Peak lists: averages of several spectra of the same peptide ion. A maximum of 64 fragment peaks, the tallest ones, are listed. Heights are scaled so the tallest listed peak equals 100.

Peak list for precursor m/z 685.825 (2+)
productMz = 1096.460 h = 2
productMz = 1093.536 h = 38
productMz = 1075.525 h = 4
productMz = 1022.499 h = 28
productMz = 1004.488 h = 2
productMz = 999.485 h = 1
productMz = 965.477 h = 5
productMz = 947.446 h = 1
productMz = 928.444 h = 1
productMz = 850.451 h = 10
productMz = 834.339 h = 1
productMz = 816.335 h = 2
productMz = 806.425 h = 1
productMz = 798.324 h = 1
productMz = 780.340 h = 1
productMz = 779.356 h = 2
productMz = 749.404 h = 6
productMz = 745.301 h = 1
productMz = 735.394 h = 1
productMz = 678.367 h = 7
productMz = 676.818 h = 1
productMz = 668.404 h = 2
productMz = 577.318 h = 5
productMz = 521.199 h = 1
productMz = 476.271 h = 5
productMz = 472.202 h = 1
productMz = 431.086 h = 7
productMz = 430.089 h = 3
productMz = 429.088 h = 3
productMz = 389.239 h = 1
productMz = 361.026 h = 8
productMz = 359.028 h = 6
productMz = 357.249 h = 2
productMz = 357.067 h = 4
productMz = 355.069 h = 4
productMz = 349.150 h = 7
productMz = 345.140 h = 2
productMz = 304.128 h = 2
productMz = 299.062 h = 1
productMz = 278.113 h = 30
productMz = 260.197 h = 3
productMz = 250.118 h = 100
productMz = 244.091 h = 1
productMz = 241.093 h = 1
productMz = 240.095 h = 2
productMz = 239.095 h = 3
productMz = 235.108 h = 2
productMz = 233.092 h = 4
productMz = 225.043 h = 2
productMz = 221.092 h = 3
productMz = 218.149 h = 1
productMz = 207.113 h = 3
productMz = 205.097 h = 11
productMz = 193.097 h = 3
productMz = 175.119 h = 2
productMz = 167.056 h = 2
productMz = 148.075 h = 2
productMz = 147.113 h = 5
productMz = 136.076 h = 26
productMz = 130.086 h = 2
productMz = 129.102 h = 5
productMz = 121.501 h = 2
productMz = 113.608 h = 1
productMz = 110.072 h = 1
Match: [Carbamidomethyl]-GYAGDTATTSEIK
Assignment confidence: firm
PTMs: carbamidomethylation on the N-terminus; Source protein: Osmotically-inducible protein Y (osmY, P0AFH8); Protein positions: 131-143; Organism: Escherichia coli; Residues whose order the peaks leave open: G1-Y2
Matched peaks: 129.102 y1-H2O, 130.086 y1-NH3, 136.076 imm. Y, 147.113 y1, 207.113 int. YA-CO, 235.108 int. YA, 244.091 int. AGD, 250.118 a2, 260.197 y2, 278.113 b2, 345.140 int. AGDT, 349.150 b3, 389.239 y3, 476.271 y4, 521.199 b5, 577.318 y5, 676.818 prec-H2O++, 678.367 y6, 749.404 y7, 850.451 y8, 965.477 y9, 1004.488 y10-H2O, 1022.499 y10, 1075.525 y11-H2O, 1093.536 y11

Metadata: The sample originates from Escherichia coli. Peptide fragmentation: HCD.